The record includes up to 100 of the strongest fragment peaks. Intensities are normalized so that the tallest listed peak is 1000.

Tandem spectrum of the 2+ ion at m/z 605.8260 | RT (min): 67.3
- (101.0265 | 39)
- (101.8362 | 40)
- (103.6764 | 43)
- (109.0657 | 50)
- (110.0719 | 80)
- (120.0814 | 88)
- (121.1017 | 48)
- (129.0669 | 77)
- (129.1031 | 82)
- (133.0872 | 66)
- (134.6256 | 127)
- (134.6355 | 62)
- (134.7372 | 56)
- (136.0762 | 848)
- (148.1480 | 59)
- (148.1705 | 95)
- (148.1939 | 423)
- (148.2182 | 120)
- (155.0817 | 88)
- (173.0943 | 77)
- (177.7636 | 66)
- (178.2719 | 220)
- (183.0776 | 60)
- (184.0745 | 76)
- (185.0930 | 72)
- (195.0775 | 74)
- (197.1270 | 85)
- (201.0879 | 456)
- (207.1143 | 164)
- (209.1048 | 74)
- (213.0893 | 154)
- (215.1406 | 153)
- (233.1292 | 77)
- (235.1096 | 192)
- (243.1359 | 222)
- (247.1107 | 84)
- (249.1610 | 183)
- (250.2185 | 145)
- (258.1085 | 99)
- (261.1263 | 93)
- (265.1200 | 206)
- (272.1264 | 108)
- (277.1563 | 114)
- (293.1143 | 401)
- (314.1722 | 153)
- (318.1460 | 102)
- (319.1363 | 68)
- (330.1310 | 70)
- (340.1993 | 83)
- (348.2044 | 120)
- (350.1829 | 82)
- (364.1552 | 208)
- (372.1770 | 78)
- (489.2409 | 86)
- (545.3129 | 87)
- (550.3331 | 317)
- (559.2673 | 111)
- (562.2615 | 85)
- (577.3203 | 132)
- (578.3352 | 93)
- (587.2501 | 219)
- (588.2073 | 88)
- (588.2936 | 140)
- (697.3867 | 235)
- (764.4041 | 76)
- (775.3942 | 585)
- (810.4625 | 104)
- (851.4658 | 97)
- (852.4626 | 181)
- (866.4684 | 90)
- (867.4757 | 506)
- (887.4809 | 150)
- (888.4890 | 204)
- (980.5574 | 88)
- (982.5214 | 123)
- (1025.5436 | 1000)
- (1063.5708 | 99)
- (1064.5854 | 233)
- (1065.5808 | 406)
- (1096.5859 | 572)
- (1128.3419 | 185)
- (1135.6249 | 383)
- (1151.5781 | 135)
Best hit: ETIGPYPLHAL
Probability: 99%
Other possibilities: none in contention
Calculated monoisotopic mass: 1209.6394 Da
Intensity explained: 42%
Source protein: TPR and ankyrin repeat-containing protein 1 (TRANK1, O15050)
Protein positions: 197-207
Taxon: Homo sapiens
Neutral mass: 1209.637 Da
Fragment matches: y3 at 340.1993 | y5 at 550.3331 | y7 at 810.4625 | y8 at 867.4757 | y9 at 980.5574 | z6 at 697.3867 | z8 at 851.4658 | z10 at 1065.5808 | c7 at 775.3942 | c8 at 888.4890 | c9 at 1025.5436 | c10 at 1096.5859 | z8+H at 852.4626 | b2-H2O at 213.0893 | c8-H at 887.4809 | internal GPY at 318.1460 | internal PLH at 348.2044 | immonium H at 110.0719 | immonium Y at 136.0762

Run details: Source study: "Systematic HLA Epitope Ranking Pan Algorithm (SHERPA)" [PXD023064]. The sample comes from Homo sapiens. Digestion protocol: none (no protease). Precursors were fragmented using EThcD; instrument: Orbitrap Fusion Lumos.